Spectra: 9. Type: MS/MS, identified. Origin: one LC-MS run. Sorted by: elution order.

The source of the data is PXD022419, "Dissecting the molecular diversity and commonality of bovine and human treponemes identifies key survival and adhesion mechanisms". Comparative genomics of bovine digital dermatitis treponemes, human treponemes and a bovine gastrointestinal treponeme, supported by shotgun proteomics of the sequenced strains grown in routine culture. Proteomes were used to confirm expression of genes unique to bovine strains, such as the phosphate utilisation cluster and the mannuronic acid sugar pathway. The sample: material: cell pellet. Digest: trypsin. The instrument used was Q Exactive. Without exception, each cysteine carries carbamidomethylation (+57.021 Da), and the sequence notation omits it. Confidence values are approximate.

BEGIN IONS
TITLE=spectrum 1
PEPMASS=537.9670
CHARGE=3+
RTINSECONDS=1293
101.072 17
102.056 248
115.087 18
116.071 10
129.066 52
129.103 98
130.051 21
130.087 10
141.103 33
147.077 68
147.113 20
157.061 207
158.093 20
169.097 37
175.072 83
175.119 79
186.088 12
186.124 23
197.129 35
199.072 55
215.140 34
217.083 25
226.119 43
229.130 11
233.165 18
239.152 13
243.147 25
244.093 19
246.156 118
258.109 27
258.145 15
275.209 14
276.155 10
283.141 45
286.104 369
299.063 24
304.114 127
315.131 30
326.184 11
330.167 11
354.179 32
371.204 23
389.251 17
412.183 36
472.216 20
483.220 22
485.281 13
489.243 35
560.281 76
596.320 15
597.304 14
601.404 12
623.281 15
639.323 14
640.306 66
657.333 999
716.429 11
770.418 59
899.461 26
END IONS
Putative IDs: {"GKANPQQATDLVNKK": "90%"}
Peak assignments: 101.072 = Imm-Q | 129.103 = y1-H2O | 130.087 = y1-NH3 | 147.113 = y1 | 169.097 = b2-NH3 | 186.124 = b2 | 226.119 = b5-NH3++ | 239.152 = b3-H2O | 275.209 = y2 | 354.179 = b4-NH3 | 371.204 = b4 | 389.251 = y3 | 596.320 = b6 | 601.404 = y5 | 716.429 = y6
Looks chimeric with: SSEIPANEAR, charge 2, m/z 537.27; its peaks: 175.072 = b2 | 175.119 = y1 | 246.156 = y2 | 304.114 = b3 | 489.243 = y4 | 560.281 = y5 | 657.333 = y6 | 770.418 = y7 | 899.461 = y8

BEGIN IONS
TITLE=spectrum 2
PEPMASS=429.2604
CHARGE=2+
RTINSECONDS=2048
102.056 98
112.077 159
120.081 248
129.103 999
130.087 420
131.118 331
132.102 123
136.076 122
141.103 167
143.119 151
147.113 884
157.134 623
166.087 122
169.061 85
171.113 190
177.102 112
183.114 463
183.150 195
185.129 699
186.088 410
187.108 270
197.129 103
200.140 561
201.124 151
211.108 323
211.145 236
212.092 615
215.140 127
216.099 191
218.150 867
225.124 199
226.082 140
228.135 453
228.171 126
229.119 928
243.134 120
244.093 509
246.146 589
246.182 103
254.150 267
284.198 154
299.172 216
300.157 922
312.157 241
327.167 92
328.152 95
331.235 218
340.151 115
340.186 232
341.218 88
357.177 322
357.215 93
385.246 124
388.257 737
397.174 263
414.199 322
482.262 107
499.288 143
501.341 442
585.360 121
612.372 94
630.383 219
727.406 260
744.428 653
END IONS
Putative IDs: {"INELGLAK": "99%"}
Peak assignments: 102.056 = Imm-E | 129.103 = y1-H2O | 130.087 = y1-NH3 | 147.113 = y1 | 200.140 = a2 | 201.124 = y2-NH3 | 211.108 = b2-NH3 | 218.150 = y2 | 228.135 = b2 | 284.198 = internal-LGL | 300.157 = internal-ELG | 331.235 = y3 | 340.151 = b3-NH3 | 357.177 = b3 | 388.257 = y4 | 414.199 = internal-NELG | 501.341 = y5 | 612.372 = y6-H2O | 630.383 = y6 | 727.406 = y7-NH3 | 744.428 = y7

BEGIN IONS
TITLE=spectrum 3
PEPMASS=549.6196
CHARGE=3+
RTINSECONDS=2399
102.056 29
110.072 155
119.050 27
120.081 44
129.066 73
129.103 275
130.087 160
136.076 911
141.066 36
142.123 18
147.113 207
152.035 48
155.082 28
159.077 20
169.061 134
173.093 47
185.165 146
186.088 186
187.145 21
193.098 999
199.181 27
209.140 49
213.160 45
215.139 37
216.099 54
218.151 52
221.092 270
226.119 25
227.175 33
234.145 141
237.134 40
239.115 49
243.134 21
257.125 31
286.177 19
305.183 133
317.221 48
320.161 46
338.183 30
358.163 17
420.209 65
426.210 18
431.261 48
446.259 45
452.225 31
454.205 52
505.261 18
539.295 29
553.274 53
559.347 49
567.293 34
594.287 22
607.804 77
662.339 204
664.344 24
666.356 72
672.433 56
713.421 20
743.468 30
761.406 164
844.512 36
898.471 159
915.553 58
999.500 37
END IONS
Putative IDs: {"GYVLTNTHVIEDASK": "99%"}
Peak assignments: 102.056 = Imm-E | 110.072 = Imm-H | 129.103 = y1-H2O | 130.087 = y1-NH3 | 136.076 = Imm-Y | 141.066 = internal-AS-H2O | 147.113 = y1 | 159.077 = internal-AS | 185.165 = internal-VL-CO | 187.145 = internal-LT-CO | 193.098 = a2 | 209.140 = internal-HV-CO | 213.160 = internal-VL | 215.139 = internal-LT | 216.099 = internal-TN | 221.092 = b2 | 234.145 = y2 | 237.134 = internal-HV | 239.115 = internal-TH | 243.134 = internal-IE | 305.183 = y3 | 320.161 = b3 | 338.183 = internal-THV | 358.163 = internal-IED | 420.209 = y4 | 452.225 = internal-NTHV | 454.205 = internal-TNTH | 607.804 = y11++ | 662.339 = y6 | 664.344 = y12++ | 761.406 = y7 | 898.471 = y8

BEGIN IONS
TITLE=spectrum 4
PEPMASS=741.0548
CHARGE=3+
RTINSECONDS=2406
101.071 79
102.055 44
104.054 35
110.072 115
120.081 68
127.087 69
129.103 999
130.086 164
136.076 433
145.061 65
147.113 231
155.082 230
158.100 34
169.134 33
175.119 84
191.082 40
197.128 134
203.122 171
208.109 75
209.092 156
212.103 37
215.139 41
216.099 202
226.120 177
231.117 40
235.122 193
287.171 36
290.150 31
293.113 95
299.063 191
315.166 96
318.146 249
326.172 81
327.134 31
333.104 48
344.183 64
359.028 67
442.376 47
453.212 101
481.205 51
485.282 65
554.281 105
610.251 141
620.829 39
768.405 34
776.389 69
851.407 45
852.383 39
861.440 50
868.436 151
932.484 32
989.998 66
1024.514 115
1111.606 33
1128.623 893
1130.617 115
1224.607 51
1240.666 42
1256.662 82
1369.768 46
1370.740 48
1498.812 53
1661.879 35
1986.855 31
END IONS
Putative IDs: {"KNPGYYELQPVSRPAGMSVK": "90%"}
Peak assignments: 101.071 = Imm-Q | 102.055 = Imm-E | 104.054 = Imm-M | 129.103 = y1-H2O | 130.086 = y1-NH3 | 136.076 = Imm-Y | 147.113 = y1 | 226.120 = b2-NH3 | 318.146 = internal-PGY | 610.251 = internal-PGYYE | 852.383 = b7 | 932.484 = y9 | 989.998 = y18++ | 1111.606 = y11-NH3 | 1128.623 = y11 | 1256.662 = y12 | 1369.768 = y13 | 1498.812 = y14 | 1661.879 = y15
Looks chimeric with: SGAVIPHVYAAGEVTGGVHGANR, charge 3, m/z 740.39; its peaks: 145.061 = b2 | 175.119 = y1 | 216.099 = b3 | 315.166 = b4 | 554.281 = y5 | 868.436 = y9 | 1224.607 = y13

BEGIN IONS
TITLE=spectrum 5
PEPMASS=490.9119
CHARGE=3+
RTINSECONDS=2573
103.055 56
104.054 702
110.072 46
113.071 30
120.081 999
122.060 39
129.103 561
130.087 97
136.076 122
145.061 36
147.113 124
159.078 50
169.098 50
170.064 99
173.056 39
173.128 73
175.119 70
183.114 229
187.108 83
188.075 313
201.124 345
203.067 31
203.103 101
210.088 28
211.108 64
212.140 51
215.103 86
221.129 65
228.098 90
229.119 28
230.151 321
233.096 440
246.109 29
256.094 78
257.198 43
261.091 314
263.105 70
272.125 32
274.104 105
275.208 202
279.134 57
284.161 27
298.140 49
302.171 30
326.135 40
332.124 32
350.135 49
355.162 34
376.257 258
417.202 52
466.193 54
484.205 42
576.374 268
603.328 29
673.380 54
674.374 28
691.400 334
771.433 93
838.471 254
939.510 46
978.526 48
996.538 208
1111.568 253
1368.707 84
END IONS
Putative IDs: {"MEVDGTFDSLTKK": "99%"}
Peak assignments: 104.054 = Imm-M | 120.081 = Imm-F | 129.103 = y1-H2O | 130.087 = y1-NH3 | 145.061 = internal-DG-CO | 147.113 = y1 | 159.078 = internal-GT | 173.056 = internal-DG | 173.128 = internal-SL-CO | 183.114 = internal-SL-H2O | 187.108 = internal-VD-CO | 201.124 = internal-SL | 203.067 = internal-DS | 211.108 = internal-EV-H2O | 212.140 = internal-TK-H2O | 215.103 = internal-VD | 229.119 = internal-EV | 230.151 = internal-TK | 233.096 = a2 | 256.094 = internal-DGT-H2O | 257.198 = y2-H2O | 261.091 = b2 | 263.105 = internal-FD | 272.125 = internal-VDG | 274.104 = internal-DGT | 275.208 = y2 | 284.161 = internal-SLT-H2O | 302.171 = internal-SLT | 332.124 = internal-FDS-H2O | 350.135 = internal-FDS | 376.257 = y3 | 417.202 = internal-DSLT | 576.374 = y5 | 674.374 = y6-NH3 | 691.400 = y6 | 838.471 = y7 | 939.510 = y8 | 978.526 = y9-H2O | 996.538 = y9 | 1111.568 = y10

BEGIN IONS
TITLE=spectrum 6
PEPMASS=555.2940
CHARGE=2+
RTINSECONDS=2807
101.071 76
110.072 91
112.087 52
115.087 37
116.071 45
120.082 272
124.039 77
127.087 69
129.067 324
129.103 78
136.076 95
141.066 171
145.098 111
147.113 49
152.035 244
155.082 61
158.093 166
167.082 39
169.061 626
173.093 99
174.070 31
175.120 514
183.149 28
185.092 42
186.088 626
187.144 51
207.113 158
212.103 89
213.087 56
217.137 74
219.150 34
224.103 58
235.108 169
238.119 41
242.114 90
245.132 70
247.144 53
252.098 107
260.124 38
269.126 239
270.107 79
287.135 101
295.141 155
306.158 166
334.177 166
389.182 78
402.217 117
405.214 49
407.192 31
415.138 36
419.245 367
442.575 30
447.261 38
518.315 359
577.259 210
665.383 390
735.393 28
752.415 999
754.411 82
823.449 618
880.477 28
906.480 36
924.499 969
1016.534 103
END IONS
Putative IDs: {"GQTASFVLMR": "99%"}
Peak assignments: 101.071 = Imm-Q | 112.087 = Imm-R-NH3 | 120.082 = Imm-F | 145.098 = internal-TA-CO | 155.082 = internal-TA-H2O | 158.093 = a2 | 169.061 = b2-NH3 | 173.093 = internal-TA | 175.120 = y1 | 186.088 = b2 | 207.113 = internal-SF-CO | 217.137 = internal-LM-CO | 219.150 = internal-FV-CO | 235.108 = internal-SF | 242.114 = internal-TAS-H2O | 245.132 = internal-LM | 247.144 = internal-FV | 260.124 = internal-TAS | 269.126 = b3-H2O | 270.107 = b3-NH3 | 287.135 = b3 | 306.158 = y2 | 334.177 = internal-SFV | 402.217 = y3-NH3 | 405.214 = internal-ASFV | 407.192 = internal-TASF | 419.245 = y3 | 447.261 = internal-SFVL | 518.315 = y4 | 665.383 = y5 | 735.393 = y6-NH3 | 752.415 = y6 | 823.449 = y7 | 906.480 = y8-H2O | 924.499 = y8

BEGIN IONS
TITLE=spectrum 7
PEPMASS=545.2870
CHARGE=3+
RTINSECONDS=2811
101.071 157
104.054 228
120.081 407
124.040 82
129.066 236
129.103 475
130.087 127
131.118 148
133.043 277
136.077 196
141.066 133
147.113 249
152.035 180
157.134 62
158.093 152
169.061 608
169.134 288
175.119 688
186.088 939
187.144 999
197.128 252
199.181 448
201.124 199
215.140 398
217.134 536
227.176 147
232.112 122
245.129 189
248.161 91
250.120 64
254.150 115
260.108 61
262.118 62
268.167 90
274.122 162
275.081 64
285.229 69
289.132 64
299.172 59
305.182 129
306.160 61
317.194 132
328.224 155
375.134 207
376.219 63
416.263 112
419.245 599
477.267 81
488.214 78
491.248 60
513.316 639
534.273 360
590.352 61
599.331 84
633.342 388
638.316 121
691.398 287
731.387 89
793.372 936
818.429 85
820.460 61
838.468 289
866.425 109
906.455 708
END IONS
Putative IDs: {"TIIICNTSSMPVAAR": "99%"}
Peak assignments: 104.054 = Imm-M | 133.043 = Imm-C(cam) | 158.093 = y1-NH3 | 175.119 = y1 | 187.144 = a2 | 197.128 = b2-H2O | 215.140 = b2 | 268.167 = internal-PVA | 317.194 = y3 | 328.224 = b3 | 416.263 = y4 | 513.316 = y5 | 731.387 = y7 | 818.429 = y8

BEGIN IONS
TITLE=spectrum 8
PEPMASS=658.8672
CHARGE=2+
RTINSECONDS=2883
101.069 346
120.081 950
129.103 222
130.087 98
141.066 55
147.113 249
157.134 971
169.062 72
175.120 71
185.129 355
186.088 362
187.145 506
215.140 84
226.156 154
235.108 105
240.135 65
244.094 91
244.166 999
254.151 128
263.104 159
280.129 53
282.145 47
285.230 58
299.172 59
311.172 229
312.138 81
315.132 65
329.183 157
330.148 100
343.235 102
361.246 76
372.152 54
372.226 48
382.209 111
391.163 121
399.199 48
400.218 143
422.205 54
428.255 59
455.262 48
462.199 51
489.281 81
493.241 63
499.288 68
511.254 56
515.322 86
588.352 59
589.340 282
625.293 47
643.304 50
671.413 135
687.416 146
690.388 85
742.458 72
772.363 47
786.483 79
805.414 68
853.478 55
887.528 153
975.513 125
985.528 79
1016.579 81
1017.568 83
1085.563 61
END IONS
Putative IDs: {"AIFDQAGVTAVPK": "99%"}
Peak assignments: 120.081 = Imm-F | 129.103 = y1-H2O | 130.087 = y1-NH3 | 147.113 = y1 | 157.134 = a2 | 185.129 = b2 | 226.156 = y2-H2O | 235.108 = internal-FD-CO | 244.094 = internal-DQ | 244.166 = y2 | 263.104 = internal-FD | 315.132 = internal-DQA | 329.183 = internal-AGVT | 343.235 = y3 | 372.152 = internal-DQAG | 391.163 = internal-FDQ | 462.199 = internal-FDQA | 515.322 = y5 | 671.413 = y7 | 742.458 = y8 | 853.478 = y9-NH3 | 985.528 = y10
Looks chimeric with: ANIETVVVGVGTR, charge 2, m/z 657.87; its peaks: 175.120 = y1 | 186.088 = b2 | 299.172 = b3 | 489.281 = y5 | 588.352 = y6 | 687.416 = y7 | 786.483 = y8 | 887.528 = y9 | 1016.579 = y10

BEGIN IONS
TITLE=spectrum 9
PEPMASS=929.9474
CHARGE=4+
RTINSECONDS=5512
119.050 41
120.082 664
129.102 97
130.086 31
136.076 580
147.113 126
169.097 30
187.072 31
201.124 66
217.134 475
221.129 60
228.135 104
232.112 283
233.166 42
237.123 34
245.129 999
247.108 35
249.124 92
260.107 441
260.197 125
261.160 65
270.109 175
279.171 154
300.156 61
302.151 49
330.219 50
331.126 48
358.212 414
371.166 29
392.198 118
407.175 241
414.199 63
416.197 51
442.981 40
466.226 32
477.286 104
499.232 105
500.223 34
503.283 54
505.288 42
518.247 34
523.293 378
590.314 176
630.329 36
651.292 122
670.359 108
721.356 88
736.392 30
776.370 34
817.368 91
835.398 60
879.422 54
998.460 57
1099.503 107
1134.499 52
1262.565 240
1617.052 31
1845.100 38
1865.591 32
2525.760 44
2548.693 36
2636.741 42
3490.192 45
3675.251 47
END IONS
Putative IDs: {"ADINPGDITFADAYTFLPFGNTLYTYNMSGADIK": "90%"}
Peak assignments: 120.082 = Imm-F | 129.102 = y1-H2O | 130.086 = y1-NH3 | 136.076 = Imm-Y | 147.113 = y1 | 187.072 = b2 | 260.197 = y2 | 270.109 = internal-PGD | 300.156 = b3 | 302.151 = internal-PFG | 331.126 = internal-SGAD | 358.212 = internal-FLP | 414.199 = b4 | 416.197 = internal-PFGN | 503.283 = y5 | 590.314 = y6 | 630.329 = internal-PFGNTL | 721.356 = y7 | 835.398 = y8 | 879.422 = b9-H2O | 998.460 = y9 | 1099.503 = y10 | 1262.565 = y11